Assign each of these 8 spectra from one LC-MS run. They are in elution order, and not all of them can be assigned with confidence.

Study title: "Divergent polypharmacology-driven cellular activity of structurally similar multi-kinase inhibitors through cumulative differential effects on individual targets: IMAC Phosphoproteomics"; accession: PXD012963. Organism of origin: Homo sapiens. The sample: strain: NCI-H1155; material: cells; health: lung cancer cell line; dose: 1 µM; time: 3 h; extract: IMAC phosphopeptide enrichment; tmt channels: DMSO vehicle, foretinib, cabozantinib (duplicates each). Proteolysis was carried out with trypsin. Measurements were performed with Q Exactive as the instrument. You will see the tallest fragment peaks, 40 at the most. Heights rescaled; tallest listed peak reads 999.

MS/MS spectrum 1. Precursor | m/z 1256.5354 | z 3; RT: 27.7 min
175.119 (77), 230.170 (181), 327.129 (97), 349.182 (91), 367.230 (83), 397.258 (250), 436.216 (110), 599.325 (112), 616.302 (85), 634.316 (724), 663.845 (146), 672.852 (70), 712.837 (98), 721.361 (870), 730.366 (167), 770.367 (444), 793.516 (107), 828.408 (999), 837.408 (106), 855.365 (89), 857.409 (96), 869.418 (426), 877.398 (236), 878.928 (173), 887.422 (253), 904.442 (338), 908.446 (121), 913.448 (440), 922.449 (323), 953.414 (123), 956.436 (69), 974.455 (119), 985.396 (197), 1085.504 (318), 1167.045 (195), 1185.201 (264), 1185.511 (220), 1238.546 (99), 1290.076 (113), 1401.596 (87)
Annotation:
mz,ion
175.119,y1
349.182,y3
436.216,y4
634.316,y6
985.396,y9
367.230,b1
712.837,b8++
877.398,b11++
616.302,y6-H2O
887.422,y9-H3PO4
974.455,y10-H3PO4
793.516,b3-H3PO4
397.258,b3-H3PO4++
599.325,b7-H3PO4++
663.845,b8-H3PO4++
721.361,b9-H3PO4++
828.408,b11-H3PO4++
878.928,b12-H3PO4++
922.449,b13-H3PO4++
1085.504,b17-H3PO4++
1167.045,b18-H3PO4++
327.129,int PGGD
230.170,intact tag
Suggested sequence: [TMT6plex]-HK[TMT6plex]S[Phospho]GSMEEDVDTSPGGDYYTSPSS[Phospho]PTSSSR via the M+1 peak
Probability correct: 85%
Not ruled out: [TMT6plex]-HK[TMT6plex]SGS[Phospho]MEEDVDTSPGGDYYTSPSS[Phospho]PTSSSR via the M+1 peak (confidence 5%)
Too few site-determining ions to place the modification firmly.
Monoisotopic mass: 3765.5796 Da | Bond coverage: 8 of 29 | Protein match: Nuclear factor 1 C-type (NFIC, P08651) | Species: Homo sapiens

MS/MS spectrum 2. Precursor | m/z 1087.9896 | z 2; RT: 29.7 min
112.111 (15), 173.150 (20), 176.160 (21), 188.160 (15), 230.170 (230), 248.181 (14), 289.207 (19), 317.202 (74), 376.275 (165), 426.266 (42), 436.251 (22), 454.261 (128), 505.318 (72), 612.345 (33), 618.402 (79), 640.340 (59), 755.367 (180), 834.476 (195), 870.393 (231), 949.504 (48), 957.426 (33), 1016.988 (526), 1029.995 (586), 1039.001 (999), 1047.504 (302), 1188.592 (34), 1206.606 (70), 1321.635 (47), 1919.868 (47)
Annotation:
mz,ion
376.275,y1
505.318,y2
618.402,y3
834.476,y5
949.504,y6
317.202,b1
454.261,b2
640.340,b3
755.367,b4
870.393,b5
957.426,b6
1206.606,y9-H3PO4
1321.635,y10-H3PO4
436.251,b2-H2O
289.207,a1
426.266,a2
612.345,a3
230.170,intact tag
Suggested sequence: [TMT6plex]-SHWDDSTS[Phospho]DSELEK[TMT6plex] via the M+1 peak
Probability correct: 70%
Not ruled out: [TMT6plex]-SHWDDST[Phospho]SDSELEK[TMT6plex] via the M+1 peak (confidence 25%)
Too few site-determining ions to place the modification firmly.
Protein match: Microtubule-associated protein 1A (MAP1A, P78559) | Species: Homo sapiens

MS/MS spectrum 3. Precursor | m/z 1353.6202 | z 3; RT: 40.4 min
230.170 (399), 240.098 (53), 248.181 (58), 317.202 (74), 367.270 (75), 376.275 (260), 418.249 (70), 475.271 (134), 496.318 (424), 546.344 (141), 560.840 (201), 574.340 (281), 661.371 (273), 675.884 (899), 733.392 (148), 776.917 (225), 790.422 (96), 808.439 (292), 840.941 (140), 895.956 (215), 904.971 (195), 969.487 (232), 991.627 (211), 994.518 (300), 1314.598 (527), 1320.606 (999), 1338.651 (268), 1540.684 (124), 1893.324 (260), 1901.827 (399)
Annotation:
mz,ion
376.275,y1
367.270,y2++
991.627,y5
496.318,y5++
560.840,y6++
675.884,y8++
733.392,y9++
776.917,y10++
840.941,y11++
904.971,y12++
969.487,y13++
317.202,b1
418.249,b2
475.271,b3
574.340,b4
661.371,b5
808.439,b6
994.518,b7
1338.651,b10
790.422,b6-H2O
546.344,a4
230.170,intact tag
Suggested sequence: [TMT6plex]-STGVSFWTQDS[Phospho]DENEQEQQSDTEEGSNK[TMT6plex]K[TMT6plex] via the M+1 peak
Probability correct: 70%
Not ruled out: [TMT6plex]-STGVSFWTQDSDENEQEQQS[Phospho]DTEEGSNK[TMT6plex]K[TMT6plex] via the M+1 peak (confidence 15%); [TMT6plex]-STGVSFWT[Phospho]QDSDENEQEQQSDTEEGSNK[TMT6plex]K[TMT6plex] via the M+1 peak (confidence 5%)
Too few site-determining ions to place the modification firmly.
Protein match: Protein phosphatase 1 regulatory subunit 12A (PPP1R12A, O14974) | Species: Homo sapiens

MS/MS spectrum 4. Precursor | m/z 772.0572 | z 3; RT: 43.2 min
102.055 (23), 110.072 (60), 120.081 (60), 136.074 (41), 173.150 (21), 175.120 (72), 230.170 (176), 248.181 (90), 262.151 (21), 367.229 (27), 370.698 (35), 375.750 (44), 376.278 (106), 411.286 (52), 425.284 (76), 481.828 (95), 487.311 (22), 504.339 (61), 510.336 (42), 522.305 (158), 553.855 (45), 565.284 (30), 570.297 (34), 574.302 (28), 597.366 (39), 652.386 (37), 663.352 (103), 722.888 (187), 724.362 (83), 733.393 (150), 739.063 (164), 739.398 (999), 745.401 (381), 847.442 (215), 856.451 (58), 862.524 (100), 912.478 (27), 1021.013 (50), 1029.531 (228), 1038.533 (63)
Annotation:
mz,ion
175.120,y1
262.151,y2
522.305,y4
724.362,y6
375.750,b2++
425.284,b3++
481.828,b4++
510.336,b5++
553.855,b6++
597.366,b7++
847.442,b12-H3PO4++
739.063,prec-H3PO4+++
120.081,imm F
136.074,imm Y
230.170,intact tag
739.398,prec-H3PO4+++ isotope
Suggested sequence: [TMT6plex]-YK[TMT6plex]VLGSSNS[Phospho]DSDLFSR via the M+1 peak
Probability correct: 80%
Not ruled out: [TMT6plex]-YK[TMT6plex]VLGSS[Phospho]NSDSDLFSR via the M+1 peak (confidence 15%)
Too few site-determining ions to place the modification firmly.
Protein match: Tau-tubulin kinase 2 (TTBK2, Q6IQ55) | Species: Homo sapiens

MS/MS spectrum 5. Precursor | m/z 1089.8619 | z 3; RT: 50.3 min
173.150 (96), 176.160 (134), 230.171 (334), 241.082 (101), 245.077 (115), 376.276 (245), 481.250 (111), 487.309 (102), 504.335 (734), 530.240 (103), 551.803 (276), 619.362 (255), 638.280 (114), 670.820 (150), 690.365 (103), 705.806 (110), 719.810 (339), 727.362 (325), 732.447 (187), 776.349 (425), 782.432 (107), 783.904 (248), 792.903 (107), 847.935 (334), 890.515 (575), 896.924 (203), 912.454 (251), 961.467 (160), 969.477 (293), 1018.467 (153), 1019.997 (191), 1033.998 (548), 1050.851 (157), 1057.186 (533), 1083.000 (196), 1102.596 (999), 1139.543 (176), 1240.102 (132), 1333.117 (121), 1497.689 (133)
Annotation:
mz,ion
376.276,y1
504.335,y2
619.362,y3
732.447,y4
890.515,y6
1102.596,y8
551.803,y8++
530.240,b6++
638.280,b8++
719.810,b9++
776.349,b10++
896.924,b12++
1018.467,b14++
487.309,y2-NH3
690.365,b4-H3PO4
481.250,b6-H3PO4++
670.820,b9-H3PO4++
727.362,b10-H3PO4++
783.904,b11-H3PO4++
847.935,b12-H3PO4++
912.454,b13-H3PO4++
969.477,b14-H3PO4++
1033.998,b15-H3PO4++
1333.117,b21-H3PO4++
230.171,intact tag
Suggested sequence: [TMT6plex]-S[Phospho]YIDRDSEYLLQENEPDGTLDQK[TMT6plex] via the M+1 peak
Probability correct: 90%
Monoisotopic mass: 3265.5433 Da | Bond coverage: 12 of 22 | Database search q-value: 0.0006 | Protein match: ATP-dependent DNA/RNA helicase DHX36 (DHX36, Q9H2U1) | Species: Homo sapiens

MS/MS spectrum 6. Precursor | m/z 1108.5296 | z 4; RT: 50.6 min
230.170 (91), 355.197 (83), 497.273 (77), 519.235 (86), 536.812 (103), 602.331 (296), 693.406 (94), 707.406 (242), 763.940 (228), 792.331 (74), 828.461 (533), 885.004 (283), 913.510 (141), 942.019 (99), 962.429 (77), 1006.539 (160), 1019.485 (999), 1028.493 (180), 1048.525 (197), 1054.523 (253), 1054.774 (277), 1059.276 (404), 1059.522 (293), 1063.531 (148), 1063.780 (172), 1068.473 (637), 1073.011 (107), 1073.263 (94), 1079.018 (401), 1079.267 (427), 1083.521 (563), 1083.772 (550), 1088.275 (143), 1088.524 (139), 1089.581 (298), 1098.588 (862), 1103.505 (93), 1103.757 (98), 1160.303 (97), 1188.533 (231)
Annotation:
mz,ion
519.235,y4
792.331,y7
962.429,y9
1188.533,y11
1068.473,y19++
536.812,b5++
602.331,b6++
707.406,b8++
763.940,b9++
828.461,b10++
885.004,b11++
913.510,b12++
942.019,b13++
1006.539,b14++
1019.485,y19-H3PO4++
1098.588,b16-H3PO4++
1083.521,prec-H3PO4++++
1103.505,prec-H2O++++
1103.757,prec-NH3++++
230.170,intact tag
1083.772,prec-H3PO4++++ isotope
Suggested sequence: [TMT6plex]-QNNEK[TMT6plex]MPLLELGGETT[Phospho]PPLSTERS[Phospho]PEAVGSEC[Carbamidomethyl]PSR via the M+2 peak
Probability correct: 65%
Not ruled out: [TMT6plex]-QNNEK[TMT6plex]MPLLELGGETT[Phospho]PPLS[Phospho]TERSPEAVGSEC[Carbamidomethyl]PSR via the M+2 peak (confidence 15%); [TMT6plex]-QNNEK[TMT6plex]MPLLELGGETT[Phospho]PPLST[Phospho]ERSPEAVGSEC[Carbamidomethyl]PSR via the M+2 peak (confidence 5%)
Too few site-determining ions to place the modification firmly.
Protein match: Beta/gamma crystallin domain-containing protein 1 (CRYBG1, Q9Y4K1) | Species: Homo sapiens

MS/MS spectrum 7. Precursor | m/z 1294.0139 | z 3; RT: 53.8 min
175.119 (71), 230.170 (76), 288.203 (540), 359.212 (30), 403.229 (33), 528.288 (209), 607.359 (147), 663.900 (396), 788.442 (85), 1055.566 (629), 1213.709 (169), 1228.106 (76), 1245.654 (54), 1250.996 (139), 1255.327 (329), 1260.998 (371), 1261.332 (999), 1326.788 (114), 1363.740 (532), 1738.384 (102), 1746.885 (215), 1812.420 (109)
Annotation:
mz,ion
175.119,y1
288.203,y2
403.229,y3
1213.709,y8
607.359,y8++
1326.788,y9
663.900,y9++
1363.740,y24++
359.212,b1
788.442,b5
1055.566,b8-H3PO4
528.288,b8-H3PO4++
230.170,intact tag
Suggested sequence: [TMT6plex]-EVSSRPST[Phospho]PGLSVVSGISATSEDIPNK[TMT6plex]IEDLR via the M+1 peak
Probability correct: 85%
Monoisotopic mass: 3878.0080 Da | Bond coverage: 8 of 31 | Protein match: GTPase-activating protein and VPS9 domain-containing protein 1 (GAPVD1, Q14C86) | Species: Homo sapiens

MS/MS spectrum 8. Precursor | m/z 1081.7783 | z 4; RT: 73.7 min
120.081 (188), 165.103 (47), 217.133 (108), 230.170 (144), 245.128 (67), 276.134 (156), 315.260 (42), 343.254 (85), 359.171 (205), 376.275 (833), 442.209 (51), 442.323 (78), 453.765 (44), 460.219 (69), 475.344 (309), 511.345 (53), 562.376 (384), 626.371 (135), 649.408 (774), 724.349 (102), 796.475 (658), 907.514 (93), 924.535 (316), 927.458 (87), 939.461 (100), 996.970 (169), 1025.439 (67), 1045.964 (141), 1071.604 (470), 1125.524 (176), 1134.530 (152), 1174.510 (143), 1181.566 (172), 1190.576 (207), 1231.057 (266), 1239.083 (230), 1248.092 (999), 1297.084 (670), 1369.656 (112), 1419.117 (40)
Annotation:
mz,ion
376.275,y1
475.344,y2
562.376,y3
649.408,y4
796.475,y5
924.535,y6
1071.604,y7
343.254,b1
442.323,b2
724.349,b4
1025.439,b7
1045.964,b14++
1297.084,b19++
907.514,y6-NH3
453.765,y6-H2O++
511.345,b3-H3PO4
626.371,b4-H3PO4
927.458,b7-H3PO4
939.461,b13-H3PO4++
996.970,b14-H3PO4++
1134.530,b17-H3PO4++
1174.510,b17-H2O++
1231.057,b18-H2O++
1248.092,b19-H3PO4++
315.260,a1
217.133,int PF-CO
245.128,int PF
276.134,int FQ
359.171,int NPF
460.219,int PFNT
120.081,imm F
230.170,intact tag
Suggested sequence: [TMT6plex]-IVS[Phospho]DGEDEDDSFK[TMT6plex]DTSSINPFNTSLFQFSSVK[TMT6plex] via the M+1 peak
Probability correct: 95%
Monoisotopic mass: 4322.0764 Da | Bond coverage: 13 of 31 | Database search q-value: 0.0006 | Protein match: DNA excision repair protein ERCC-6-like (ERCC6L, Q2NKX8) | Species: Homo sapiens